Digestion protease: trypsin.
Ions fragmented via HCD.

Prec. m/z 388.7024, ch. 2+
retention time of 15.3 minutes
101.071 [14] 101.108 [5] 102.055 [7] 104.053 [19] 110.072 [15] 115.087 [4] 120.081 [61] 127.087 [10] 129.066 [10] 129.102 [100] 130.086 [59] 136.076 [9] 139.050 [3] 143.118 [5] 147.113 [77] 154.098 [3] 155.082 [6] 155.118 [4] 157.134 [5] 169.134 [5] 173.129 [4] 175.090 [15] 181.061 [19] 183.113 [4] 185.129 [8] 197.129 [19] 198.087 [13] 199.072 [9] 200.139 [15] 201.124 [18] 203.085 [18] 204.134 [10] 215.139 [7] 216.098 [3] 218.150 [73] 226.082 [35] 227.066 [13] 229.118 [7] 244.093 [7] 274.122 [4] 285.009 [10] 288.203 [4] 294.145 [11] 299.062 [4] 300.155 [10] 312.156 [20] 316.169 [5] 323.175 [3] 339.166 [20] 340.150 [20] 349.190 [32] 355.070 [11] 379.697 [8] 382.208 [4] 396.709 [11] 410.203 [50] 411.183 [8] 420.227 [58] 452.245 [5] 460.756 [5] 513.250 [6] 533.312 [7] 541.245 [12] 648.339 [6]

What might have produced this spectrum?
QDIAMAK
P(correct): 0.99
Competing matches: -

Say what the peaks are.
147.11 y1, 218.15 y2, 349.19 y3, 420.23 y4, 533.31 y5, 648.34 y6, 244.09 b2, 129.10 y1-H2O, 130.09 y1-NH3, 200.14 y2-H2O, 201.12 y2-NH3, 226.08 b2-H2O, 227.07 b2-NH3, 339.17 b3-H2O, 340.15 b3-NH3, 410.20 b4-H2O, 411.18 b4-NH3, 541.25 b5-H2O, 101.07 a1, 216.10 a2, 379.70 p-H2O++, 157.13 internal IA-CO, 175.09 internal AM-CO, 185.13 internal IA, 203.09 internal AM, 229.12 internal DI, 274.12 internal AMA, 300.16 internal DIA, 316.17 internal IAM, 101.11 Imm-K, 104.05 Imm-M

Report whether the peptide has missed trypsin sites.
No site was missed.

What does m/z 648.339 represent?
The peak at m/z 648.339 is the ion y6, which here means the last 6 residues (DIAMAK), charge 1+.

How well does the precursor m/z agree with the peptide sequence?
m/z calculated: 388.7022. Resulting error: +0.5 ppm.

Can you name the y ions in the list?
y1, y2, y3, y4, y5 and y6.